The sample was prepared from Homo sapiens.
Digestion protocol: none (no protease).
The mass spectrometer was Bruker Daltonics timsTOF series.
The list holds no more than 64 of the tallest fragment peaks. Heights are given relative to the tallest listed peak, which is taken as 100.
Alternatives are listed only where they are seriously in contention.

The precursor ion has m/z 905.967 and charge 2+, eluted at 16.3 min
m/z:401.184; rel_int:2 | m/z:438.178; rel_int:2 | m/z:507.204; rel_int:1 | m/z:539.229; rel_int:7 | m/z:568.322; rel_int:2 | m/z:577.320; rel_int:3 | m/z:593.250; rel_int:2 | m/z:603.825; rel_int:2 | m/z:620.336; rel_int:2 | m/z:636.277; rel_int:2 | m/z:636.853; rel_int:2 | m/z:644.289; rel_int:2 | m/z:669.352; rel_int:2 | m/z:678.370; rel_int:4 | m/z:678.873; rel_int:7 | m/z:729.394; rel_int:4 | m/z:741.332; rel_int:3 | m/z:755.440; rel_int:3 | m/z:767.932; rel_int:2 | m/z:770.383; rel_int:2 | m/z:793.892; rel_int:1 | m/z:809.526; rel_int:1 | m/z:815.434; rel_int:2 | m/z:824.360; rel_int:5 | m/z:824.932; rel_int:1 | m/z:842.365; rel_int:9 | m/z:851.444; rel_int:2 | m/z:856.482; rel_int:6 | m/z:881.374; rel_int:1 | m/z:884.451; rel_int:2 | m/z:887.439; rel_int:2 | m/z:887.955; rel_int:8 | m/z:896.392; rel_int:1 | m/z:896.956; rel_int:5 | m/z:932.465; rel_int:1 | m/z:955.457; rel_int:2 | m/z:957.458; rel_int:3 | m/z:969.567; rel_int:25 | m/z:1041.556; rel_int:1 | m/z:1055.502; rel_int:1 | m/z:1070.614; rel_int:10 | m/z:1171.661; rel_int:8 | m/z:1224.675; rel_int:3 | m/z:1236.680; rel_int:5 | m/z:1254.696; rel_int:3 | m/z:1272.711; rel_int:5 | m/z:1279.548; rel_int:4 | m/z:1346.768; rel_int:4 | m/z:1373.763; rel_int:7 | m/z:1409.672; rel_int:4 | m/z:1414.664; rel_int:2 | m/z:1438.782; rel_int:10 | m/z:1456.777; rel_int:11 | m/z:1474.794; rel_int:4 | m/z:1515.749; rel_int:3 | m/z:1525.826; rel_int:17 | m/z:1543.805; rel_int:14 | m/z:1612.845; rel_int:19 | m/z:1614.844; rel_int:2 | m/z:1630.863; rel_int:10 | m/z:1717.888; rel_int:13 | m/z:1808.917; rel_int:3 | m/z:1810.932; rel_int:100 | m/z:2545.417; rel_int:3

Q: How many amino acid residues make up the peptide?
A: Number of residues: 18.

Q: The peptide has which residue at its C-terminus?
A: Glycine (G).

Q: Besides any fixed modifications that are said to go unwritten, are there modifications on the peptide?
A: The answer is no.

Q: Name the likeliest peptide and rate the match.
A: PVTVTRTTITTTTTSSSG
Conf.: secure, 99%

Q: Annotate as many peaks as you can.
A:
m/z 438.178: y5
m/z 539.229: y6
m/z 577.320: b11-H2O^2+
m/z 636.853: b12^2+
m/z 678.370: b13-H2O^2+
m/z 678.873: b13-NH3^2+
m/z 729.394: b14-NH3^2+
m/z 741.332: y8
m/z 755.440: b7
m/z 824.360: y9-H2O
m/z 824.932: b16^2+
m/z 842.365: y9
m/z 856.482: b8
m/z 896.956: precursor-H2O^2+
m/z 955.457: y10
m/z 969.567: b9
m/z 1070.614: b10
m/z 1171.661: b11
m/z 1254.696: b12-H2O
m/z 1272.711: b12
m/z 1373.763: b13
m/z 1414.664: y14
m/z 1456.777: b14-H2O
m/z 1474.794: b14
m/z 1543.805: b15-H2O
m/z 1614.844: y16
m/z 1630.863: b16-H2O
m/z 1717.888: b17-H2O
m/z 1810.932: precursor

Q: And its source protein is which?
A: Myeloid-associated differentiation marker (MYADM, Q96S97), residues 2 to 19.

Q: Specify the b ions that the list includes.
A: b7, b8, b9, b10, b11, b12, b13, b14 and b16.

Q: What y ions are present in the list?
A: y5, y6, y8, y9, y10, y14 and y16.

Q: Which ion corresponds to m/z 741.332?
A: The annotation at m/z 741.332 is y8, which stands for the last 8 residues (TTTTSSSG), charge 1+.